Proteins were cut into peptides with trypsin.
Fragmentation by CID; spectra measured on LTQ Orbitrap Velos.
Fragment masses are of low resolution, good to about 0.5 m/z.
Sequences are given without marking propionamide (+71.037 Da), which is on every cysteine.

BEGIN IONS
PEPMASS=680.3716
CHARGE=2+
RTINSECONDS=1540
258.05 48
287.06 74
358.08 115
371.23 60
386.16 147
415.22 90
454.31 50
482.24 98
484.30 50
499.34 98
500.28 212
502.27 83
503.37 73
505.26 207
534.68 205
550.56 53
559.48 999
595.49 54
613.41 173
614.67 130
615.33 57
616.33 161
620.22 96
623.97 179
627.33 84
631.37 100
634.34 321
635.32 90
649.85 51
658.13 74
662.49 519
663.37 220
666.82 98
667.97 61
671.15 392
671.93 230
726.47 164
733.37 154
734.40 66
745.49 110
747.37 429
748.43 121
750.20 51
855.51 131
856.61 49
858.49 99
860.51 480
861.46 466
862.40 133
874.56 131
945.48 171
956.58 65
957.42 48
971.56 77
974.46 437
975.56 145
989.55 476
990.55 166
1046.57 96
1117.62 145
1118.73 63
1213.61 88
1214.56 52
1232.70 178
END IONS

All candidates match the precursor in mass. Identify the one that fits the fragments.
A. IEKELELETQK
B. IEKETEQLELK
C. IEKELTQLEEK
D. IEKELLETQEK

D. Count of matched b and y ions: 12 for A, 12 for B, 11 for C and 15 for D.

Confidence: confident, 99%
Interpreted peaks:
  505.26 y4
  634.34 y5
  747.37 y6
  860.51 y7
  989.55 y8
  1117.62 y9
  559.48 y9^2+
  623.97 y10^2+
  371.23 b3
  500.28 b4
  613.41 b5
  726.47 b6
  855.51 b7
  956.58 b8
  1213.61 b10
  386.16 y3-H2O
  616.33 y5-H2O
  971.56 y8-H2O
  482.24 b4-H2O
  595.49 b5-H2O
  671.15 precursor-H2O^2+
  635.32 y5 iso1
  748.43 y6 iso1
  856.61 b7 iso1
  957.42 b8 iso1
  990.55 y8 iso1
  1118.73 y9 iso1
  1214.56 b10 iso1